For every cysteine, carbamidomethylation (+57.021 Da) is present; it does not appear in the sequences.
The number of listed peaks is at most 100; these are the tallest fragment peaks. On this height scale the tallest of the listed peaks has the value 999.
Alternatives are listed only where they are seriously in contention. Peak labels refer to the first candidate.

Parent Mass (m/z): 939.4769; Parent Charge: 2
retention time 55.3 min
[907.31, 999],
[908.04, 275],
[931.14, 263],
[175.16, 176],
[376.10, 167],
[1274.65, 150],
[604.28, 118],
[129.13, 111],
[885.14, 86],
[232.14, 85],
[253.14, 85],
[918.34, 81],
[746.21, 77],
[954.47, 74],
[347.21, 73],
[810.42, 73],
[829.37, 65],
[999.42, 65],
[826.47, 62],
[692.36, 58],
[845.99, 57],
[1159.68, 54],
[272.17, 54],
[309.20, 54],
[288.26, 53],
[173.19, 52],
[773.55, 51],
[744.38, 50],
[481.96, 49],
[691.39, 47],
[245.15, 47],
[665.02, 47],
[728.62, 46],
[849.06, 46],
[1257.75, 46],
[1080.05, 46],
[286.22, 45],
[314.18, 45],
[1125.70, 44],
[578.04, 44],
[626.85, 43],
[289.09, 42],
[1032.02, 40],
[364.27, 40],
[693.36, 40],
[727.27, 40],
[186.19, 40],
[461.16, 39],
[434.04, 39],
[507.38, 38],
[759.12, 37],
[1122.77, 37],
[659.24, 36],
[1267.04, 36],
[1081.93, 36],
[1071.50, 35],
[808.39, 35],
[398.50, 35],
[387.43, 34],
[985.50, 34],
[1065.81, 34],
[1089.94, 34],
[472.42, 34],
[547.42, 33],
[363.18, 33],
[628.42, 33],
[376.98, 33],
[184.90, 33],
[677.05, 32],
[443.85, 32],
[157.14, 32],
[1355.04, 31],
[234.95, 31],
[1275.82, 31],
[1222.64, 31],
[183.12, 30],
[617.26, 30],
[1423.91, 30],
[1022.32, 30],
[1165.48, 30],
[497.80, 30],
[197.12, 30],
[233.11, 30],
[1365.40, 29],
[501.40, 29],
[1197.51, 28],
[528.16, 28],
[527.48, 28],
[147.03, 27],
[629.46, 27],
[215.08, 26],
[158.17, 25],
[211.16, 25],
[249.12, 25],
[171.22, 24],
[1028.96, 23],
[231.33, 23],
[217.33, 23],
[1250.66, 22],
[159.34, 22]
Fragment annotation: 129.13 [a1]; 157.14 [y1-H2O]; 175.16 [y1]; 253.14 [b2-H2O]; 272.17 [y2-NH3]; 376.10 [y3]; 376.98 [y3 iso1]; 604.28 [y5]; 628.42 [a6]; 808.39 [b8-H2O]; 826.47 [b8]; 1159.68 [b11]; 1222.64 [y11]; 1274.65 [b12]; 1275.82 [b12 iso1]
Best candidate: RNNASIGIYAVDLDSNR - 99%
Theoretical neutral mass: 1876.9391 Da; Mass error: +0.1 ppm; Intensity explained: 19%; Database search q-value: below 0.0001; Protein match: Beta-lactamase (MSMEG_2658, A0QVQ7); Protein positions: 42-58; Taxon: Mycolicibacterium smegmatis; Observed mass: 1876.939 Da; Order not shown by the fragments: R1-I6, G7-I8, Y9-V11, L13-D14, S15-N16

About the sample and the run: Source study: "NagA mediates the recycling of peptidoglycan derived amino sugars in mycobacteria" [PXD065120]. In terms of species, the sample is from Mycolicibacterium smegmatis. Digestion was done with trypsin. Measured on Orbitrap Fusion. Expect fragment mass errors of up to 0.5 m/z.